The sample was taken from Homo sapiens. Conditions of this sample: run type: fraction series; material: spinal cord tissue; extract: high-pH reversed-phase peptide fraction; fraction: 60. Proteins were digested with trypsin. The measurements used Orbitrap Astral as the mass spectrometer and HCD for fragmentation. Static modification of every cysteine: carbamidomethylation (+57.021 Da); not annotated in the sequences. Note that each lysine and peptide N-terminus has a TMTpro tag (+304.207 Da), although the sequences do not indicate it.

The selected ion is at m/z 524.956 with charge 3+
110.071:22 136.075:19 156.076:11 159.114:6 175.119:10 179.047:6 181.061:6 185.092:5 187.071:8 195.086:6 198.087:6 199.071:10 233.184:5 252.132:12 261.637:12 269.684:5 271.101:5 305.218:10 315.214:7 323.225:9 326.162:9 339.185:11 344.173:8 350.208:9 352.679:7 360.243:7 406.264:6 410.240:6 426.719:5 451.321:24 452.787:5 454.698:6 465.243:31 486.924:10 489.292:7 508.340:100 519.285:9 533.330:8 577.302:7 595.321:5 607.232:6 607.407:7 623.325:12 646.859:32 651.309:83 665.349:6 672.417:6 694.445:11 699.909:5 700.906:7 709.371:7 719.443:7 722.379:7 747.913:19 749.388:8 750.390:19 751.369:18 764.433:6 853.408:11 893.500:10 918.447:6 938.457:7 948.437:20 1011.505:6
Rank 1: CGEVESVGK (99%)
PTMs: only the fixed ones
Formula: C54[13C]14H115N13[15N]4O22S
Share of listed intensity explained: 42%
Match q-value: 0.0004
Taxon: Homo sapiens
Measured neutral mass: 1571.846 Da
Order not fixed by the main ion series: G2-E3
Explained peaks: 508.34 y2; 651.31 b3; 465.24 b1; 451.32 y1; 948.44 b6-H2O; 750.39 b4; 623.33 a3; 694.45 y4; 519.29 prec-NH3+++; 187.07 int(GE); 722.38 a4; 607.41 y3